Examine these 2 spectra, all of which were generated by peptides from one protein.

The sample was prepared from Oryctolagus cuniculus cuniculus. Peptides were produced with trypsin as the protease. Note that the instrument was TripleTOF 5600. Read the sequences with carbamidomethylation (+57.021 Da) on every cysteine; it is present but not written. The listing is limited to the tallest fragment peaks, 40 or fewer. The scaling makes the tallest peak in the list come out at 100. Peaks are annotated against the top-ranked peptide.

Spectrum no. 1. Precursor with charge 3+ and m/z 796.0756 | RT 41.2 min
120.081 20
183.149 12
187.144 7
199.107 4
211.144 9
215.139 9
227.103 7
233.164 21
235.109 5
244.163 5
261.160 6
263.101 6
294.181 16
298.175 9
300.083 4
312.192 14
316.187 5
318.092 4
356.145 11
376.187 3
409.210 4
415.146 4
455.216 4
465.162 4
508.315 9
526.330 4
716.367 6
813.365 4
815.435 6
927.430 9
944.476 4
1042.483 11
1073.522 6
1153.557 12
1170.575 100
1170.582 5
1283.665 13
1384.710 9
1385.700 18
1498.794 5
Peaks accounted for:
y2 +PK	244.163
y6	716.367
y7 +V	815.435
y8 +E	944.476
y9 +E	1073.522
y10 +P	1170.575
y11 +I	1283.665
y12 +T	1384.710
b2 +LF	261.160
b3 +D	376.187
y10-NH3	1153.557
a2	233.164
PI-CO internal	183.149
IT-CO internal	187.144
PE-CO internal	199.107
PI internal	211.144
IT internal	215.139
PE internal	227.103
FD-CO internal	235.109
FD internal	263.101
PIT-H2O internal	294.181
TIT-H2O internal	298.175
DSD-H2O internal	300.083
PIT internal	312.192
TIT internal	316.187
DSD internal	318.092
PEE internal	356.145
DSDP internal	415.146
PEEV internal	455.216
FDSD internal	465.162
imm(F)	120.081
Sequence: LFDSDPITITIPEEVSRDNPK (prob. 99%)

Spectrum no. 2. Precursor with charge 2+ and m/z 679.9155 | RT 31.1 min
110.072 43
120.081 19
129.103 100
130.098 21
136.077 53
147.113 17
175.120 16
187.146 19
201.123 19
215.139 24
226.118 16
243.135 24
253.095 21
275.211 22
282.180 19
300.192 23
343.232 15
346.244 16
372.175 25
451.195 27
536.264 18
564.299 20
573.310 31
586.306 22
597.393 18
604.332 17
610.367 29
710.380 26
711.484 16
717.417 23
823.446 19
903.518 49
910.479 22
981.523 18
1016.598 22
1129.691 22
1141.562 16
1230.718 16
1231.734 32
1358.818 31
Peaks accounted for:
y1 +K	147.113
y2 +K	275.211
y3 +A	346.244
y5 +EE	604.332
y6 +L	717.417
y8 +SV	903.518
y9 +L	1016.598
y10 +L	1129.691
y11 +T	1230.718
b3 +KTL	343.232
y1-H2O	129.103
LSV-H2O internal	282.180
LSV internal	300.192
LEE internal	372.175
Sequence: KTLLSVLEEAKK (prob. 99%)

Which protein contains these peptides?
Clusterin (CLU, Q9XSC5).

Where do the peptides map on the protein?
KTLLSVLEEAKK (67-78), LFDSDPITITIPEEVSRDNPK (407-427).

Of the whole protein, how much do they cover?
covered=33; length=447 residues; coverage=7%